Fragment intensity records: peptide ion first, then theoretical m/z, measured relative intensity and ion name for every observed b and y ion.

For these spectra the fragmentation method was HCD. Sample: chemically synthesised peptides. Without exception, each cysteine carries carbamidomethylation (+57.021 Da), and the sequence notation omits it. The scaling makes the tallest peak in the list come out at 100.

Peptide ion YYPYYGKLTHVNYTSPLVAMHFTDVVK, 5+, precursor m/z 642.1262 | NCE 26
x=147.11, h=36.7, ion=y1
x=173.13, h=6.5, ion=y3^2
x=246.18, h=13.2, ion=y2
x=327.13, h=100.0, ion=b2
x=345.25, h=24.3, ion=y3
x=423.23, h=20.9, ion=y7^2
x=424.19, h=16.1, ion=b3
x=452.92, h=40.0, ion=y12^3
x=460.28, h=1.9, ion=y4
x=481.93, h=1.8, ion=y13^3
x=488.75, h=10.1, ion=y8^2
x=524.27, h=15.9, ion=y9^2
x=524.76, h=10.4, ion=b8^2
x=561.32, h=9.7, ion=y5
x=573.80, h=22.9, ion=y10^2
x=630.34, h=13.5, ion=y11^2
x=643.81, h=3.7, ion=b10^2
x=678.87, h=50.9, ion=y12^2
x=686.69, h=4.4, ion=y18^3
x=687.68, h=2.5, ion=b17^3
x=693.35, h=4.8, ion=b11^2
x=708.39, h=24.6, ion=y6
x=722.39, h=33.6, ion=y13^2
x=750.37, h=5.9, ion=b12^2
x=758.06, h=4.4, ion=y20^3
x=772.91, h=17.9, ion=y14^2
x=819.77, h=20.0, ion=y22^3
x=845.45, h=25.6, ion=y7
x=854.44, h=15.2, ion=y15^2
x=874.12, h=44.2, ion=y23^3
x=911.46, h=19.6, ion=y16^2
x=925.94, h=3.8, ion=b15^2
x=928.48, h=20.1, ion=y24^3
x=961.00, h=4.8, ion=y17^2
x=976.49, h=7.9, ion=y8
x=1047.53, h=11.5, ion=y9
x=1048.51, h=7.5, ion=b8
x=1146.60, h=3.7, ion=y10

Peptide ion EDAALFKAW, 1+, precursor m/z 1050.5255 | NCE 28
x=245.08, h=1.8, ion=b2
x=276.13, h=1.8, ion=y2
x=316.11, h=11.0, ion=b3
x=387.15, h=45.8, ion=b4
x=404.23, h=50.9, ion=y3
x=500.24, h=47.6, ion=b5
x=551.30, h=36.0, ion=y4
x=647.30, h=34.5, ion=b6
x=664.38, h=8.6, ion=y5
x=735.42, h=2.6, ion=y6
x=775.40, h=15.3, ion=b7
x=806.46, h=9.6, ion=y7
x=846.44, h=100.0, ion=b8

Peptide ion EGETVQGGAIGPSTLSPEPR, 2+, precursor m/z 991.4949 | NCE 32
x=175.12, h=3.5, ion=y1
x=187.07, h=3.8, ion=b2
x=272.17, h=31.1, ion=y2
x=316.11, h=8.3, ion=b3
x=417.16, h=8.6, ion=b4
x=498.27, h=11.8, ion=y4
x=516.23, h=4.4, ion=b5
x=585.30, h=19.6, ion=y5
x=698.38, h=4.2, ion=y6
x=701.31, h=3.5, ion=b7
x=799.43, h=5.4, ion=y7
x=829.37, h=6.3, ion=b9
x=886.46, h=4.2, ion=y8
x=942.45, h=3.0, ion=b10
x=983.52, h=30.1, ion=y9
x=1040.54, h=100.0, ion=y10
x=1153.62, h=29.8, ion=y11
x=1224.66, h=11.5, ion=y12
x=1281.68, h=22.1, ion=y13
x=1338.70, h=67.1, ion=y14
x=1466.76, h=38.5, ion=y15
x=1565.83, h=5.9, ion=y16

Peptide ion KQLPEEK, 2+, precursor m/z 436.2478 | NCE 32
x=147.11, h=38.3, ion=y1
x=251.63, h=1.5, ion=y4^2
x=257.16, h=8.4, ion=b2
x=276.16, h=42.1, ion=y2
x=363.20, h=3.6, ion=b6^2
x=370.24, h=19.7, ion=b3
x=405.20, h=7.6, ion=y3
x=467.30, h=1.0, ion=b4
x=502.25, h=100.0, ion=y4
x=596.34, h=11.5, ion=b5
x=615.33, h=52.0, ion=y5
x=725.38, h=18.5, ion=b6
x=743.39, h=25.5, ion=y6

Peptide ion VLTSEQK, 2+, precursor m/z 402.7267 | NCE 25
x=147.11, h=2.2, ion=y1
x=213.16, h=20.8, ion=b2
x=275.17, h=6.3, ion=y2
x=296.65, h=0.9, ion=y5^2
x=314.21, h=1.3, ion=b3
x=353.19, h=1.9, ion=y6^2
x=404.21, h=2.2, ion=y3
x=491.25, h=9.2, ion=y4
x=592.29, h=100.0, ion=y5
x=658.34, h=0.2, ion=b6
x=705.38, h=23.0, ion=y6

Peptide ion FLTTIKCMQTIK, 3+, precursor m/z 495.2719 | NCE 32
x=147.11, h=49.0, ion=y1
x=260.20, h=11.8, ion=y2
x=261.16, h=27.8, ion=b2
x=361.24, h=12.3, ion=y3
x=362.21, h=1.6, ion=b3
x=390.69, h=1.1, ion=y6^2
x=454.74, h=29.8, ion=y7^2
x=511.28, h=26.6, ion=y8^2
x=561.80, h=23.6, ion=y9^2
x=612.33, h=100.0, ion=y10^2
x=620.34, h=15.7, ion=y5
x=668.87, h=27.0, ion=y11^2
x=780.37, h=56.1, ion=y6
x=908.47, h=42.8, ion=y7
x=1021.55, h=14.3, ion=y8
x=1122.60, h=5.8, ion=y9
x=1223.65, h=1.1, ion=y10

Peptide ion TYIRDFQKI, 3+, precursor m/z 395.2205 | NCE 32
x=132.10, h=56.3, ion=y1
x=260.20, h=100.0, ion=y2
x=265.12, h=23.7, ion=b2
x=403.73, h=76.8, ion=y6^2
x=460.27, h=66.8, ion=y7^2
x=535.32, h=6.6, ion=y4
x=541.80, h=27.1, ion=y8^2
x=649.33, h=15.4, ion=b5
x=796.40, h=40.4, ion=b6
x=806.45, h=50.7, ion=y6
x=919.54, h=6.2, ion=y7
x=924.46, h=8.3, ion=b7

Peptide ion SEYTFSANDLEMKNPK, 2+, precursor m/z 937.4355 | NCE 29
x=147.11, h=30.7, ion=y1
x=217.08, h=66.3, ion=b2
x=244.17, h=31.5, ion=y2
x=358.21, h=43.2, ion=y3
x=380.15, h=46.4, ion=b3
x=481.19, h=31.3, ion=b4
x=486.30, h=17.8, ion=y4
x=617.34, h=24.5, ion=y5
x=623.81, h=21.0, ion=y11^2
x=747.87, h=54.3, ion=y13^2
x=1088.54, h=40.0, ion=y9
x=1159.58, h=61.4, ion=y10
x=1246.61, h=100.0, ion=y11
x=1393.68, h=56.5, ion=y12
x=1494.73, h=21.9, ion=y13

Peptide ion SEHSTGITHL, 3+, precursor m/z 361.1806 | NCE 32
x=132.10, h=5.5, ion=y1
x=177.57, h=1.6, ion=b3^2
x=217.08, h=2.5, ion=b2
x=242.15, h=2.1, ion=y4^2
x=269.16, h=100.0, ion=y2
x=354.14, h=39.3, ion=b3
x=370.21, h=91.3, ion=y3
x=433.23, h=4.7, ion=y8^2
x=441.17, h=9.9, ion=b4
x=483.29, h=10.1, ion=y4
x=497.75, h=0.9, ion=y9^2
x=540.31, h=24.8, ion=y5
x=542.22, h=1.7, ion=b5
x=599.24, h=14.0, ion=b6
x=641.36, h=3.5, ion=y6
x=712.33, h=1.1, ion=b7
x=728.39, h=7.1, ion=y7

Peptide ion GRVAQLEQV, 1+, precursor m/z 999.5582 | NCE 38
x=214.13, h=100.0, ion=b2
x=313.20, h=58.1, ion=b3
x=384.24, h=44.4, ion=b4
x=512.29, h=54.2, ion=b5
x=754.42, h=95.3, ion=b7